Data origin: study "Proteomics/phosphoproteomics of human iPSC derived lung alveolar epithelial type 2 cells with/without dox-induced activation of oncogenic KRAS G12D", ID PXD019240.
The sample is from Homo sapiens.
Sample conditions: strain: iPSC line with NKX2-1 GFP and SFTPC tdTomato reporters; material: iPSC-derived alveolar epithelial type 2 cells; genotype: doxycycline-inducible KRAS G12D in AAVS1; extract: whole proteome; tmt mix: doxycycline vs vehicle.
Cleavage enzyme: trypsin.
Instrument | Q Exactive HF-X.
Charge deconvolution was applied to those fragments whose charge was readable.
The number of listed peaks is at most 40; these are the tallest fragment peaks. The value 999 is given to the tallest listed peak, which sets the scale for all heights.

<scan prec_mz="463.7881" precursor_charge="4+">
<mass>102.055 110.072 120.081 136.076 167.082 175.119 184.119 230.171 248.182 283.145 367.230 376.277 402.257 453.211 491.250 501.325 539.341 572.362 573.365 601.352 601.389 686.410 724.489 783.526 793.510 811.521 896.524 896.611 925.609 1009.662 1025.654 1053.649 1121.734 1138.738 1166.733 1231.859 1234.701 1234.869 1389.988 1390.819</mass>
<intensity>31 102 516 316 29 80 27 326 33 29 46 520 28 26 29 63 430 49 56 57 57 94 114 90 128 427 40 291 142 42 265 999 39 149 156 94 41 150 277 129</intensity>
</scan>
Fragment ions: y1 376.277, y2 539.341, y3 686.410, b1 367.230, b1(2+) 184.119, b2 724.489, b3 811.521, b5 1053.649, b6 1166.733, b3-H2O 793.510, a3 783.526, a5 1025.654, a6 1138.738, imm. E 102.055, imm. H 110.072, imm. F 120.081, imm. Y 136.076, tag ion 230.171
Top candidate: [TMT6plex]-HK[TMT6plex]SIELFYK[TMT6plex] (99%)
Molecular formula: C80[13C]12H145N16[15N]3O20 | Calculated mass: 1851.1227 Da | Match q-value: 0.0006 | Organism: Homo sapiens | Measured neutral mass: 1851.123 Da | Residues whose order the peaks leave open: I4-E5